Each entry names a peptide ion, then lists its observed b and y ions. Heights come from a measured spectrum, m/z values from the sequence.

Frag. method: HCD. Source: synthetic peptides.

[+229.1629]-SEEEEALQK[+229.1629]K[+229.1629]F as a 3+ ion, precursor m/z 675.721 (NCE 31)
317.202	17	b1
440.805	17	y3++
446.245	33	b2
504.834	33	y4++
523.344	50	y2
561.376	50	y5++
575.287	33	b3
596.895	100	y6++
661.416	67	y7++
704.330	50	b4
725.937	50	y8++
751.909	50	b9++
790.458	50	y9++
833.373	67	b5
854.980	33	y10++
880.602	33	y3
904.410	50	b6
1008.661	17	y4
1017.494	17	b7

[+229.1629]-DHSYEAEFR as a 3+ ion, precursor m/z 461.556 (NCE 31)
175.119	18	y1
241.632	69	b2++
285.148	53	b3++
322.187	62	y2
345.197	37	b1
366.679	10	b4++
407.690	2	y6++
431.201	24	b5++
451.230	20	y3
466.719	11	b6++
482.256	65	b2
522.267	78	y4
531.240	3	b7++
569.288	47	b3
651.310	100	y5
732.351	5	b4
814.373	39	y6
861.394	2	b5
901.405	15	y7

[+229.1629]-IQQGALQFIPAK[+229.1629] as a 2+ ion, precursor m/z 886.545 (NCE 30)
343.254	18	b1
376.276	16	y1
447.313	2	y2
471.313	11	b2
544.366	100	y3
599.371	13	b3
656.393	7	b4
657.450	13	y4
715.422	3	y11++
727.430	13	b5
804.518	13	y5
840.514	13	b6
932.577	8	y6
968.573	17	b7
1045.661	6	y7
1115.641	25	b8
1228.725	37	b9
1301.778	2	y10
1396.815	2	b11
1429.836	7	y11

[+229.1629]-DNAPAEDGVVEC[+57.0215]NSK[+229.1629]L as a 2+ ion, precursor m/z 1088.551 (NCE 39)
345.197	73	b1
459.240	100	b2
489.360	19	y2
530.277	64	b3
576.392	19	y3
627.330	10	b4
690.435	11	y4
698.367	11	b5
827.410	10	b6
850.465	17	y5
942.437	25	b7
979.508	15	y6
999.458	13	b8
1023.004	1	b15++
1078.576	13	y7
1098.526	11	b9
1177.645	2	y8
1197.595	4	b10
1234.666	15	y9
1326.637	3	b11
1349.693	2	y10
1478.736	1	y11
1646.826	5	y13

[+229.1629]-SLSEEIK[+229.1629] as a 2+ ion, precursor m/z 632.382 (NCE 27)
317.202	74	b1
376.276	100	y1
430.286	62	b2
489.360	72	y2
517.318	26	b3
618.402	47	y3
646.361	46	b4
747.445	19	y4
775.404	51	b5
834.477	43	y5
888.488	27	b6
947.561	21	y6

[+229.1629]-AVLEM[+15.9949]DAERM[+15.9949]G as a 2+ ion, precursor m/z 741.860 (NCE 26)
223.075	9	y2
301.207	32	b1
379.176	18	y3
400.276	36	b2
513.360	29	b3
579.255	100	y5
630.826	31	b9++
642.402	36	b4
704.344	30	b10++
789.438	9	b5
841.318	15	y7
904.465	91	b6
970.360	11	y8
975.502	15	b7
1083.445	21	y9
1104.544	29	b8
1182.513	19	y10

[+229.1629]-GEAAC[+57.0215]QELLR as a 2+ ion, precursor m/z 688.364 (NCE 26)
175.119	90	y1
288.203	10	y2
401.287	49	y3
416.234	45	b2
487.271	24	b3
558.308	25	b4
718.339	23	b5
818.419	17	y6
846.398	19	b6
889.456	18	y7
960.493	43	y8
975.440	100	b7
1088.524	58	b8
1089.536	31	y9
1201.608	55	b9

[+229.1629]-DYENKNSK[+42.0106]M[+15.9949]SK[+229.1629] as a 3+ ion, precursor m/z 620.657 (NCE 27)
305.675	16	y3++
376.276	16	y1
390.728	34	y4++
434.244	35	y5++
440.224	18	b5++
463.308	65	y2
491.265	16	y6++
497.246	4	b6++
540.762	19	b7++
610.343	100	y3
625.814	17	b8++
699.332	11	b9++
780.449	24	y4
867.481	15	y5
879.441	16	b5
981.524	13	y6
993.484	20	b6
1080.516	15	b7
1250.621	4	b8

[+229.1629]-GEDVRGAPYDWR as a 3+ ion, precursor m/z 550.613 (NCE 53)
175.119	77	y1
287.192	14	b1
361.198	100	y2
393.719	4	b5++
416.234	22	b2
422.230	3	b6++
457.748	2	b7++
476.225	2	y3
531.261	57	b3
630.330	4	b4
639.289	2	y4
736.341	2	y5
864.400	1	y7

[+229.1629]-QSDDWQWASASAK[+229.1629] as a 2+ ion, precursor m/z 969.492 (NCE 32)
358.229	30	b1
376.276	45	y1
445.261	11	b2
447.313	22	y2
534.345	35	y3
560.288	50	b3
605.382	24	y4
675.315	100	b4
692.414	46	y5
763.451	49	y6
861.394	20	b5
949.530	44	y7
989.453	52	b6
1077.589	17	y8
1175.532	19	b7
1246.569	20	b8
1263.668	37	y9
1333.601	10	b9
1378.695	23	y10
1404.638	10	b10
1491.670	7	b11
1493.722	3	y11
1562.707	6	b12
1580.754	13	y12

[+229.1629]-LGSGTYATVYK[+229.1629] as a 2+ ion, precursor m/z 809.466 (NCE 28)
343.254	96	b1
376.276	83	y1
400.276	31	b2
487.308	36	b3
539.339	100	y2
544.329	18	b4
638.407	33	y3
645.377	32	b5
739.455	51	y4
810.492	97	y5
879.477	47	b7
973.556	25	y6
980.525	37	b8
1074.603	9	y7
1079.593	46	b9
1131.625	19	y8
1218.657	21	y9
1242.657	33	b10
1275.678	60	y10

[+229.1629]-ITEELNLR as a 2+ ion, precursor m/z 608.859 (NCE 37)
175.119	100	y1
288.203	15	y2
343.254	38	b1
402.246	9	y3
444.302	23	b2
515.330	37	y4
573.345	58	b3